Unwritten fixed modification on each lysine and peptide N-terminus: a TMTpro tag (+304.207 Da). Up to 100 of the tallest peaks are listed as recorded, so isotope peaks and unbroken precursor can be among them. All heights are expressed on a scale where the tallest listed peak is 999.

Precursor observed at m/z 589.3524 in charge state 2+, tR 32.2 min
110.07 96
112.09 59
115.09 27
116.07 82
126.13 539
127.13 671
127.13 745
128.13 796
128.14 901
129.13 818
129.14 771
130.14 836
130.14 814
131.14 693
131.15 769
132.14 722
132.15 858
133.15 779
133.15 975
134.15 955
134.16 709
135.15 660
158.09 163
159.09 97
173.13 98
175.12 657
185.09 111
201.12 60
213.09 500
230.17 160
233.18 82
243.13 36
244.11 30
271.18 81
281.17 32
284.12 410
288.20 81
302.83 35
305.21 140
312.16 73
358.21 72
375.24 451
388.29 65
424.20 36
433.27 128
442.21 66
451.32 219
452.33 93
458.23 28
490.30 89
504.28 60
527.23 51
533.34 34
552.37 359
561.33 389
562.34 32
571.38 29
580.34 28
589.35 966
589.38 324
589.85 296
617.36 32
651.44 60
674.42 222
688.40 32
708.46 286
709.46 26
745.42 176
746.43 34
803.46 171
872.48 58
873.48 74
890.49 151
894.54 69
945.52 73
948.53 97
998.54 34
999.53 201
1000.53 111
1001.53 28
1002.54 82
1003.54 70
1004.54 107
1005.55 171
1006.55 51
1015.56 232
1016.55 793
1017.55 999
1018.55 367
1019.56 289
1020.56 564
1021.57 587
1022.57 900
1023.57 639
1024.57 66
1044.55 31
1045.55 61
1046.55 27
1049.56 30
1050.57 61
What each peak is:
175.12,y1 +R
288.20,y2 +L
375.24,y3 +S
504.28,y4 +E
617.36,y5 +L
688.40,y6 +A
745.42,y7 +G
433.27,b1 +Q
490.30,b2 +G
561.33,b3 +A
674.42,b4 +L
803.46,b5 +E
890.49,b6 +S
158.09,y1-NH3
271.18,y2-NH3
358.21,y3-NH3
872.48,b6-H2O
533.34,a3
580.34,parent-H2O++
589.35,parent++
112.09,immonium R-NH3
305.21,cleaved tag
126.13,reporter ion
127.13,reporter ion
127.13,reporter ion
128.13,reporter ion
128.14,reporter ion
129.13,reporter ion
129.14,reporter ion
130.14,reporter ion
130.14,reporter ion
131.14,reporter ion
131.15,reporter ion
132.14,reporter ion
132.15,reporter ion
133.15,reporter ion
133.15,reporter ion
134.15,reporter ion
134.16,reporter ion
135.15,reporter ion
562.34,b3 M+1
589.85,parent++ M+1
746.43,y7 M+1
Rank 1: QGALESLR
Estimated probability: 99%
PTMs: only the fixed ones
Molecular formula: C44[13C]7H89N13[15N]2O16
Precursor mass error: +9.8 ppm
Cleavages seen: 7 of 7
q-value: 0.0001
From protein: Interferon-related developmental regulator 2 (Ifrd2, Q9D8U0)
Residues: 93-100
Protein's organism: Mus musculus
Residues whose order the peaks leave open: none

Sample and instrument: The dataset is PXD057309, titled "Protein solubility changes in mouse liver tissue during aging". This sample is of Mus musculus origin. Liver fractions run on short gels, in-gel trypsin digestion, TMT 18-plex labelling, pooled, basic pH reverse-phase offline fractionation, nano C18 acidic LC-MS/MS (90 min) in data-dependent HCD mode. Experimental condition: run type: fraction series; material: liver; fraction: 31. The proteins were cleaved with trypsin. MS/MS on Orbitrap Exploris 480, fragmentation by HCD.